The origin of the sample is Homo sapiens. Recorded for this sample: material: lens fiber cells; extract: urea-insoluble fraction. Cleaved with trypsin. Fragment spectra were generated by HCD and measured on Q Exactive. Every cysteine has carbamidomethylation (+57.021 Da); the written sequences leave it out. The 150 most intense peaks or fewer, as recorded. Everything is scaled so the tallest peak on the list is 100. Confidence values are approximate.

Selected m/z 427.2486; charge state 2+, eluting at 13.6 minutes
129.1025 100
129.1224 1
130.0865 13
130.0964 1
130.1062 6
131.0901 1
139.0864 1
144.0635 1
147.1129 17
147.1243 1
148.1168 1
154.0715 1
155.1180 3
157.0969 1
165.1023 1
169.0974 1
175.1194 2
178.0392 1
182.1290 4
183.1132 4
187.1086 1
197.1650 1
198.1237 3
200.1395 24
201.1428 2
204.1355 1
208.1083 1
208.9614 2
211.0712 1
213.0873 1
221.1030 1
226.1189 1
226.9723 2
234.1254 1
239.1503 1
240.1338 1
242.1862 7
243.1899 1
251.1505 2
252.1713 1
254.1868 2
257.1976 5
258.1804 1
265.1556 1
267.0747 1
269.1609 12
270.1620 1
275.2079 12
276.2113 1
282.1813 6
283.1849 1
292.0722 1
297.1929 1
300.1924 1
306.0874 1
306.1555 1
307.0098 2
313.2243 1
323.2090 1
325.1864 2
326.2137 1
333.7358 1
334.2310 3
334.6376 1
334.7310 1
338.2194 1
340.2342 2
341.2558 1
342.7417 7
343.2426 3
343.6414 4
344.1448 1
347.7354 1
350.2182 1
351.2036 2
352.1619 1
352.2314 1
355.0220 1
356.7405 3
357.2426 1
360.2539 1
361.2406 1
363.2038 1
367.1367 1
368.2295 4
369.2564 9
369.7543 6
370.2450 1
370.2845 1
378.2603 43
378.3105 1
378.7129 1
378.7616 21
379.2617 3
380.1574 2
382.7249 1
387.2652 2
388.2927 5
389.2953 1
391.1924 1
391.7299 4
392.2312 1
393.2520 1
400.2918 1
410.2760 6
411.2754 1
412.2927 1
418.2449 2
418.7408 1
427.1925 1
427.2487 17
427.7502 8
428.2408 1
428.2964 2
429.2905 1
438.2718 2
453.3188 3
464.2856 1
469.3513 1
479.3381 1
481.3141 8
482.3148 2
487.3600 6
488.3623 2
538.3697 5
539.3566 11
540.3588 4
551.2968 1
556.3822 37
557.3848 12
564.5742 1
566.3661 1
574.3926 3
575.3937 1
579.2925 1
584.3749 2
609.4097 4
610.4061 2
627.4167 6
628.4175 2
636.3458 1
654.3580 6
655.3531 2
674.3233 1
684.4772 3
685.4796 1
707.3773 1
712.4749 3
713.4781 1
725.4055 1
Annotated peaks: y1 = 147.1129; y2 = 275.2079; y3 = 388.2927; y4 = 487.3600; y5 = 654.3580; y6++ = 391.7299; b2 = 200.1395; b3 = 367.1367; b5 = 579.2925; y1-H2O = 129.1025; y1-NH3 = 130.0865; y2-H2O = 257.1976; y2-NH3 = 258.1804; y4-H2O = 469.3513; y5-H3PO4 = 556.3822; y5-H2O = 636.3458; y6-H3PO4 = 684.4772; y6-H3PO4++ = 342.7417; y6-H2O++ = 382.7249; b2-H2O = 182.1290; b2-NH3 = 183.1132; b3-H3PO4 = 269.1609; b4-H3PO4 = 368.2295; b5-H3PO4 = 481.3141; b6-H3PO4 = 609.4097; a5 = 551.2968; parent-H3PO4++ = 378.2603; parent-H2O++ = 418.2449; parent++ = 427.2487; internal LK = 242.1862; internal S(ph)V = 267.0747; internal VLK = 341.2558; internal S(ph)VL = 380.1574; y1-NH3 M+1 = 131.0901; y1 M+1 = 148.1168; b2 M+1 = 201.1428; internal LK M+1 = 243.1899; b3-H3PO4 M+1 = 270.1620; y2 M+1 = 276.2113; y6-H3PO4++ M+1 = 343.2426; parent-H3PO4++ M+1 = 378.7616; parent-H3PO4++ M+2 = 379.2617; y3 M+1 = 389.2953; y6++ M+1 = 392.2312; parent++ M+1 = 427.7502; b5-H3PO4 M+1 = 482.3148; y4 M+1 = 488.3623; y5-H3PO4 M+1 = 557.3848; y6-H3PO4 M+1 = 685.4796
Putative peptide: AKS(ph)VLKK
Match probability: 0.99
Other possibilities: n/a
PTMs: phosphorylation on S3 | Chemical formula: C35H69N10O12P | Share of listed intensity explained: 72% | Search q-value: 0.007 | Measured neutral mass: 852.483 Da | Order taken from the database: none